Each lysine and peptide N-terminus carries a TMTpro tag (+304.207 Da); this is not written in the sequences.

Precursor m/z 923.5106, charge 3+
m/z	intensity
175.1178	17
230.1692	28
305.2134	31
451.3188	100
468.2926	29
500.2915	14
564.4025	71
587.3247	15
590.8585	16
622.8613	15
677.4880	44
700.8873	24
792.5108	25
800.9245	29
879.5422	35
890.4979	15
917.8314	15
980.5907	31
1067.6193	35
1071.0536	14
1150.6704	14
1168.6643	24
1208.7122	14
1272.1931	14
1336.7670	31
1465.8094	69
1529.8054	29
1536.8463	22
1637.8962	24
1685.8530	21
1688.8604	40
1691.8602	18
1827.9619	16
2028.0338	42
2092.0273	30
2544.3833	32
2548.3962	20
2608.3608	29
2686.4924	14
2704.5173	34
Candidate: M[Oxidation]KDSSVQEATSTSDILK (almost certain, 99%)
Chemical formula: C99[13C]21H205N23[15N]6O41S
Monoisotopic mass: 2767.5095 Da
Precursor error: +0.2 ppm
Bonds covered: 12 of 16
Source protein: Serine/arginine repetitive matrix protein 1 (Srrm1, Q52KI8)
Species: Mus musculus
Measured neutral mass: 2767.510 Da
Stretches of unproven order: M1-D3, V6-Q7
Identified fragments:
451.3188,y1
564.4025,y2
677.4880,y3
792.5108,y4
879.5422,y5
980.5907,y6
1067.6193,y7
1168.6643,y8
500.2915,b3^2
587.3247,b5^2
700.8873,b7^2
1529.8054,b8
800.9245,b9^2
2092.0273,b14
1150.6704,y8-H2O
1208.7122,b6-CH4SO
1336.7670,b7-CH4SO
1465.8094,b8-CH4SO
1536.8463,b9-CH4SO
1637.8962,b10-CH4SO
2028.0338,b14-CH4SO
917.8314,p-NH3^3
305.2134,tag ion

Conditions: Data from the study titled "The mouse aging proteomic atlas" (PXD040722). The biological material was derived from Mus musculus. The peptides result from digestion with trypsin. Data were collected on Orbitrap Fusion Lumos.